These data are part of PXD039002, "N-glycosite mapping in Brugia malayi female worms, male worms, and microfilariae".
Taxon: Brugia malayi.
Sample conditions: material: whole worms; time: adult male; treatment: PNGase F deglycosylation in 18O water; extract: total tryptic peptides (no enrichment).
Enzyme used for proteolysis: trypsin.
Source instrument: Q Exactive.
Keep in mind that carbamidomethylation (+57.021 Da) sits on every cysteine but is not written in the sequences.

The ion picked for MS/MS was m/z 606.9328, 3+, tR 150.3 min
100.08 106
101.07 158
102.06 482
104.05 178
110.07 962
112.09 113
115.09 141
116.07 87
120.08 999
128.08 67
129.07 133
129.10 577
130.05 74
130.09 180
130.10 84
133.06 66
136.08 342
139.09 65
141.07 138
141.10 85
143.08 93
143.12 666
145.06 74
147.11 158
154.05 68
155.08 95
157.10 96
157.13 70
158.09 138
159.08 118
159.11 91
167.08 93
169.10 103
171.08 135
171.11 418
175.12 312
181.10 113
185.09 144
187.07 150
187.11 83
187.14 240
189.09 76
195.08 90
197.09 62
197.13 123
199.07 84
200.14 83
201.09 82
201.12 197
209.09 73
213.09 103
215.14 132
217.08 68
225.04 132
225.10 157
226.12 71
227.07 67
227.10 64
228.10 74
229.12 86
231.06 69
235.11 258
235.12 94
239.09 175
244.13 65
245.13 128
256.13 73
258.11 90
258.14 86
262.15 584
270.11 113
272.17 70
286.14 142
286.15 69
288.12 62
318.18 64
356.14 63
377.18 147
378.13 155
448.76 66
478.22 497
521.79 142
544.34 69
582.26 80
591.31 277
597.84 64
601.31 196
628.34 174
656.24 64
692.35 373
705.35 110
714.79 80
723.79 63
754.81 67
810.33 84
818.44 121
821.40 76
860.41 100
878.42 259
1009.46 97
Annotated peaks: y1 175.12 | y2 262.15 | y3 377.18 | y4 478.22 | y5 591.31 | y6 692.35 | y7 821.40 | y8 878.42 | y9 1009.46 | b2 171.11 | b3 286.14 | b7 810.33 | y1-17 158.09 | y2-17 245.13 | y8-18 860.41 | a2 143.12 | a3 258.14 | GET-18 internal 270.11 | GET internal 288.12 | DFD internal 378.13 | Imm-E 102.06 | Imm-M 104.05 | Imm-R-17 112.09 | Imm-F 120.08
Peptide call: GLDFDDFMGETITDSR 99%
Calculated mass: 1817.7778 Da
Bonds covered: 11 of 15
Taxon: Brugia malayi